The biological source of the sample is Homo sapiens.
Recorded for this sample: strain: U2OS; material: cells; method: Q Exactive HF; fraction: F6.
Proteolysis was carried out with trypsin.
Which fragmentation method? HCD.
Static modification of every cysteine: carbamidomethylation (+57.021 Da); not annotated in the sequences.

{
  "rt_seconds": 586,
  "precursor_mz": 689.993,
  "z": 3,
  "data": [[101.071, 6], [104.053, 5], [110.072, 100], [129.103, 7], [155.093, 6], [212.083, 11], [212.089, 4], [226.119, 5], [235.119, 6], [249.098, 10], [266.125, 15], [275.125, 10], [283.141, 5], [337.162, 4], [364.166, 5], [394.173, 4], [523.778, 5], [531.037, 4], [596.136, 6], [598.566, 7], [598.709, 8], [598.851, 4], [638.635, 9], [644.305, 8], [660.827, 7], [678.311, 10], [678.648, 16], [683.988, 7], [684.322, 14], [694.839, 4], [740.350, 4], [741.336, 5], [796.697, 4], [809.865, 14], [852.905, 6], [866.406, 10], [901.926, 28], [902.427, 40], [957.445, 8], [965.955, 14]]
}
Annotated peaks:
- 364.166: y3 +CGK
- 741.336: y13 2+
- 809.865: y14 2+ +H
- 866.406: y15 2+ +I
- 901.926: y16 2+ +A
- 965.955: y17 2+ +Q
- 644.305: y17 3+
- 266.125: b2 +HQ
- 337.162: b3 +A
- 740.350: b13 2+
- 852.905: b15 2+ +PQ
- 129.103: y1-H2O
- 957.445: y17-NH3 2+
- 249.098: b2-NH3
- 683.988: precursor-H2O 3+
- 684.322: precursor-NH3 3+
- 226.119: PQ internal
- 101.071: imm Q
- 110.072: imm H
- 902.427: y16 2+ isotope
Plausible peptides: {"HQAIHTGSRPFSCPQCGK": "90%"}
Elemental formula: C86H134N30O26S2
Share of listed intensity explained: 70%
Cleavages seen: 7 of 17
Protein match: Zinc finger protein 467 (ZNF467, Q7Z7K2)
Residues: 533-550